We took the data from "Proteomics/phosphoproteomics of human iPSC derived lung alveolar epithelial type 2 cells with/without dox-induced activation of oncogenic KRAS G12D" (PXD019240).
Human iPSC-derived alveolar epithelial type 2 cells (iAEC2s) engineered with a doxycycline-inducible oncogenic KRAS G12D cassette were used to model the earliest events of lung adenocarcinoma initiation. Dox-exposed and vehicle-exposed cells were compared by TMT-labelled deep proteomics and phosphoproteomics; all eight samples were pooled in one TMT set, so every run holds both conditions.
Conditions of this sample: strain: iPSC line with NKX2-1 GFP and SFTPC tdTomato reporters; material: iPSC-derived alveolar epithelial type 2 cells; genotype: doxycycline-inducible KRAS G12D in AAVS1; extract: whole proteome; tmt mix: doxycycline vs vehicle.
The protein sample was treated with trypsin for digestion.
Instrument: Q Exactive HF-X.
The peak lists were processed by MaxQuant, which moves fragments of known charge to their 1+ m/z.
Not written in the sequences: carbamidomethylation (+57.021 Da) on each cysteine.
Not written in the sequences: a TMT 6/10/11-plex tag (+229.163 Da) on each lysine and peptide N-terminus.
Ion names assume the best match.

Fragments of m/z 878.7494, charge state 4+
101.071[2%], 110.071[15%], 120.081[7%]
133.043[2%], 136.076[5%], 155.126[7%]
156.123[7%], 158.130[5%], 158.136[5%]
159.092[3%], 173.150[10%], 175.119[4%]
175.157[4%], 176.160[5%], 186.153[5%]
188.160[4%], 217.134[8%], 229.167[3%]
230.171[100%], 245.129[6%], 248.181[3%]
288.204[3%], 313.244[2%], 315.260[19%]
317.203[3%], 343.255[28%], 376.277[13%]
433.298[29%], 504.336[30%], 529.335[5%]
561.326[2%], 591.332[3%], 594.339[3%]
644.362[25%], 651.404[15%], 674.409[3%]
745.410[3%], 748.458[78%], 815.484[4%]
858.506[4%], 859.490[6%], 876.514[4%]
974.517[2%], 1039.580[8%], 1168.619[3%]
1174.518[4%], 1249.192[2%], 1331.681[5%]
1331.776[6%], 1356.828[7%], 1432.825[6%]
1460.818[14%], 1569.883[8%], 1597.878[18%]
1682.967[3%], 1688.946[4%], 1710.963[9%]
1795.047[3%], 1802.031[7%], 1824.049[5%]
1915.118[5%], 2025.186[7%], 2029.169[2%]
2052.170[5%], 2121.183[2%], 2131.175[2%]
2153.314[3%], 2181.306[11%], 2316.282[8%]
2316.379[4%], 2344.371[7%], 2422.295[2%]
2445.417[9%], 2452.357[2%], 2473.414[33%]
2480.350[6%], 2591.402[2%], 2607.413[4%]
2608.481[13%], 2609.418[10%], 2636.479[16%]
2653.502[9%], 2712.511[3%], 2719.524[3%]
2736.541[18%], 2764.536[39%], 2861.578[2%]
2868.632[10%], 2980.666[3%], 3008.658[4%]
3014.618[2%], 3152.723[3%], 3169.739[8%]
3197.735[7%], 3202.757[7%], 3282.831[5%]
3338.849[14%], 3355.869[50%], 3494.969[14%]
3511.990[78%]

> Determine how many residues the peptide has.
It has 21 residues.

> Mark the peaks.
cleaved tag: 230.171
y5: 748.458
precursor: 3511.990
b16: 2764.536
b14: 2473.414
y3: 504.336
y2: 433.298
b1: 343.255
b3: 644.362
a1: 315.260
a16: 2736.541
b9: 1597.878
b15: 2636.479
imm H: 110.071
y4: 651.404
b8: 1460.818
y1: 376.277
a15: 2608.481
b12: 2181.306
y18: 2868.632
b10: 1710.963
a14: 2445.417
int PF-CO: 217.134
y20: 3169.739
y7: 1039.580
a9: 1569.883
b13: 2344.371
imm F: 120.081
y11: 1802.031
y6-NH3: 859.490
a8: 1432.825
b7: 1331.776
int PF: 245.129
y13: 2052.170
b11: 1824.049
b2: 529.335
y12: 1915.118
y9: 1331.681
imm Y: 136.076
y6: 876.514
y10: 1688.946
a13: 2316.379
b18: 3008.658
a18: 2980.666
y8: 1168.619
imm W: 159.092
b4: 745.410
a10: 1682.967
a12: 2153.314
y20-NH3: 3152.723
b17: 2861.578
b6: 974.517
imm Q: 101.071

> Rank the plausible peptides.
1) IWDTTQKEHLLKYEYQPFAGK - firm

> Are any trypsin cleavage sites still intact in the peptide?
Count: 2. Location: after K7 and K12.

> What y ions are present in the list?
y1, y2, y3, y4, y5, y6, y7, y8, y9, y10, y11, y12, y13, y18 and y20.